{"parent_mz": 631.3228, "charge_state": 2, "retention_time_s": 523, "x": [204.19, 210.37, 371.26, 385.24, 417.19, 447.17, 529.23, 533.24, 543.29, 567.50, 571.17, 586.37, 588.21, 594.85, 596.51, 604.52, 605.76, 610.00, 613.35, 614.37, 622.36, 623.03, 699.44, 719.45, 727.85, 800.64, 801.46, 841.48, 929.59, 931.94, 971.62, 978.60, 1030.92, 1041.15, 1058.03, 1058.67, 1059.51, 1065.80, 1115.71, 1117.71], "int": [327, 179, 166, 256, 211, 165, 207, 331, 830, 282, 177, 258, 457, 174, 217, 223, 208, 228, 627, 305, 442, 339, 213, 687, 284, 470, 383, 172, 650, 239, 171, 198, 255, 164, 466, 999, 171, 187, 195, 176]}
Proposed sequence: SGSTETRPLEGK 99%
Mods: none; Theoretical neutral mass: 1260.6310 Da; Precursor error: +0.0 ppm; Bond coverage: 8 of 11; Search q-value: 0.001; Order taken from the database: S3-T4, P8-E10
Fragment ions:
  1058.67 b10+
  543.29 y5+
  719.45 b7+
  929.59 y8+
  800.64 y7+
  588.21 y11++
  622.36 prec-H2O++
  204.19 y2+ or a3+
  699.44 y6+
  1115.71 b11+
  1117.71 y10+
  1059.51 b10+ isotope

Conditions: Peptides were produced with trypsin as the protease. The data come from LTQ Orbitrap Elite. Fragment masses are of low resolution, good to about 0.5 m/z.